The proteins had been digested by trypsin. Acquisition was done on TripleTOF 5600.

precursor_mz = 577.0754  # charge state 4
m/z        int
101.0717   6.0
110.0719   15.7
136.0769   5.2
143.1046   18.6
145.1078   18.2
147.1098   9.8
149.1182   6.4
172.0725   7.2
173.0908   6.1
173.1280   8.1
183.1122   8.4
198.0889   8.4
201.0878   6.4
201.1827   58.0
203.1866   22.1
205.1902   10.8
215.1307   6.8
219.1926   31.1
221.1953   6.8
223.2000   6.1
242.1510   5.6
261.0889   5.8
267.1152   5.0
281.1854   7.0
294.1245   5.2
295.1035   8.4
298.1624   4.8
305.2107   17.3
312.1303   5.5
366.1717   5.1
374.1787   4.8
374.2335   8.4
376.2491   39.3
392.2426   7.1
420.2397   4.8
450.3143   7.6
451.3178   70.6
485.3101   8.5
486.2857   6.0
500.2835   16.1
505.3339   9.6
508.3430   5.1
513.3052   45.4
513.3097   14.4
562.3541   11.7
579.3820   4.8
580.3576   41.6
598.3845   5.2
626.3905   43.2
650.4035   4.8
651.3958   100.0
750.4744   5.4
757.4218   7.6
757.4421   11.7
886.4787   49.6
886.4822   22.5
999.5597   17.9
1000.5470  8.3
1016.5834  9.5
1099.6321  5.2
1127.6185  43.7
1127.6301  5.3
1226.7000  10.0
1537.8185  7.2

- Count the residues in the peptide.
  16 amino acid residues.

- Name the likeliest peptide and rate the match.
  1. [iTRAQ8plex]-AHLMEIQVNGGTVAEK[iTRAQ8plex] [very strong, 99%]

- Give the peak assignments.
  101.0717 Q immonium
110.0719 H immonium
172.0725 NG internal
173.0908 AE-28 internal
201.0878 AE internal
242.1510 IQ internal
261.0889 ME internal
305.2107 tag ion
376.2491 b1
451.3178 y1
485.3101 a2
500.2835 b6^2
513.3097 b2
562.3541 y2-18
580.3576 y2
626.3905 b3
651.3958 y3
750.4744 y4
757.4421 b4
886.4787 b5
999.5597 b6
1127.6185 b7
1226.7000 b8
1537.8185 b12-18